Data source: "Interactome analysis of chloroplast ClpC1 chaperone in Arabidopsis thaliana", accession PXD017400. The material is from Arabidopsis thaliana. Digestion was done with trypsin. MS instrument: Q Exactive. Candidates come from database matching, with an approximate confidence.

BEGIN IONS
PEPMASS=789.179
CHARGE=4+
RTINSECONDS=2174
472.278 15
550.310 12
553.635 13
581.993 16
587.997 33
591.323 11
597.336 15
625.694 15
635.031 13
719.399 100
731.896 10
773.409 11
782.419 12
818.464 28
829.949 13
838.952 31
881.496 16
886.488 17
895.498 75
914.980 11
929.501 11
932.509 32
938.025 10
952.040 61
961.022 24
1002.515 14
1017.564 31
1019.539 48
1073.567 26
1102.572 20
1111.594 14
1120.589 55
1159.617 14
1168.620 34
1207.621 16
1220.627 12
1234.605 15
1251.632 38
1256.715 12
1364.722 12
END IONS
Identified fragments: y7 (719.40), y8 +V (818.46), y9 +N (932.51), y10 +S (1019.54), y11 +T (1120.59), y12 +M (1251.63), y13 +I (1364.72), b10 (1073.57), b11 +F (1220.63), b13^2+ +KN (731.90), b14^2+ +T (782.42), b15^2+ +L (838.95), b16^2+ +L (895.50), b16^3+ (597.34), b17^2+ +I (952.04), b17^3+ (635.03), b18^2+ +M (1017.56), b20^2+ +TS (1111.59), b21^2+ +N (1168.62), y10-NH3 (1002.52), y11-H2O (1102.57), y12-NH3 (1234.61), b14-H2O^2+ (773.41), b15-H2O^2+ (829.95), b16-H2O^2+ (886.49), b21-H2O^2+ (1159.62)
Rank 1: LTDSKGRTVDFKNTLLIMTSNVGSSVIEK, probability 0.90
PTMs: none | Chemical formula: C136H233N37O46S | Intensity explained: 78% | Cleavages seen: 12 of 28 | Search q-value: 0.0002 | Precursor neutral mass: 3152.687 Da | Stretches of unproven order: L1-D10, K12-N13, G23-K29